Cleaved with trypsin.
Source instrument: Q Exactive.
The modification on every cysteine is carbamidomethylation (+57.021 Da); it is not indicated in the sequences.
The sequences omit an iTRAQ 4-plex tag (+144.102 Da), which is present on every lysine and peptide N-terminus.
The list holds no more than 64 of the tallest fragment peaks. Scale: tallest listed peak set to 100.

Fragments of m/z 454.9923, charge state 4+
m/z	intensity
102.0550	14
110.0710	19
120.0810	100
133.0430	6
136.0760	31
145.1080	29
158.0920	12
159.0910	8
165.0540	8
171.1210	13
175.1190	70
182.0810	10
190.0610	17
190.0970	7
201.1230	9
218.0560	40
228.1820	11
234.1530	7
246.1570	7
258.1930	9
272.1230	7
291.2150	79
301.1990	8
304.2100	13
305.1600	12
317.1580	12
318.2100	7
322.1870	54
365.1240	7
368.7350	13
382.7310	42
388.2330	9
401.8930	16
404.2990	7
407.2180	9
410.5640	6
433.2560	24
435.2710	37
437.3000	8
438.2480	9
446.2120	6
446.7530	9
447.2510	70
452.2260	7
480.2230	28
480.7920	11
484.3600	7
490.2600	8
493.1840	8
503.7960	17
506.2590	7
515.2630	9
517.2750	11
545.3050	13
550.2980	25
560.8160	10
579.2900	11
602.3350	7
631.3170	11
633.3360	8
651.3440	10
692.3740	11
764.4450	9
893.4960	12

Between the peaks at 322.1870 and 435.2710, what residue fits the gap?
Spacing 113.0840 -> leucine or isoleucine (L/I), residue mass 113.0841.

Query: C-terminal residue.
That is arginine (R).

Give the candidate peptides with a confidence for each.
AKFEELNM[Oxidation]DLFR [firm]

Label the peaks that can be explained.
175.1190 is y1, 322.1870 is y2, 435.2710 is y3, 550.2980 is y4, 318.2100 is b3^2+, 382.7310 is b4^2+, 893.4960 is b5, 447.2510 is b5^2+, 503.7960 is b6^2+, 560.8160 is b7^2+, 158.0920 is y1-17, 305.1600 is y2-17, 633.3360 is y5-64, 438.2480 is b5-18^2+, 102.0550 is E immonium, 120.0810 is F immonium, 145.1080 is whole tag

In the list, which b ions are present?
b3, b4, b5, b6 and b7.

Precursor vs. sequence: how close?
We calculate m/z 454.9931, so the error is -1.8 ppm.

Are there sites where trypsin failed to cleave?
The sequence shows 1: after K2.